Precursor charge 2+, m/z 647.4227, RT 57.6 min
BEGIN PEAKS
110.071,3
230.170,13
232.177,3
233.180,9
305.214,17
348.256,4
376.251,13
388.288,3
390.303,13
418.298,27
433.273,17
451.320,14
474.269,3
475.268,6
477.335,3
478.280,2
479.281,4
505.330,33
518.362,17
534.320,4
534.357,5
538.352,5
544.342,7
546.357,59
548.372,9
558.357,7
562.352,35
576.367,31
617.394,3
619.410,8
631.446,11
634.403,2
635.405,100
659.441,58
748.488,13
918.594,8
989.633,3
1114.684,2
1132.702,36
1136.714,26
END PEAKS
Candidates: {"(+304.21)-AGLIPSK(+304.21)": "confident"}
Modifications: a TMTpro tag on the N-terminus and a TMTpro tag on K7 | Chemical formula: C47[13C]14H106N10[15N]4O15 | Theoretical neutral mass: 1292.8313 Da | Error: -0.4 ppm | Measured neutral mass: 1292.831 Da | Residues whose order the peaks leave open: none
What each peak is:
451.320 y1
538.352 y2
635.405 y3
748.488 y4
918.594 y6
376.251 b1
433.273 b2
546.357 b3
659.441 b4
617.394 y3-H2O
348.256 a1
518.362 a3
631.446 a4
305.214 intact tag

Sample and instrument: The material is from Rattus norvegicus. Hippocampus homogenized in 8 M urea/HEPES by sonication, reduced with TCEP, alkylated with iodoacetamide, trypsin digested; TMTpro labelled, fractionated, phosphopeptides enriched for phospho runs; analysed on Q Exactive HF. The enzyme used for digestion was trypsin. Data were collected on Q Exactive HF.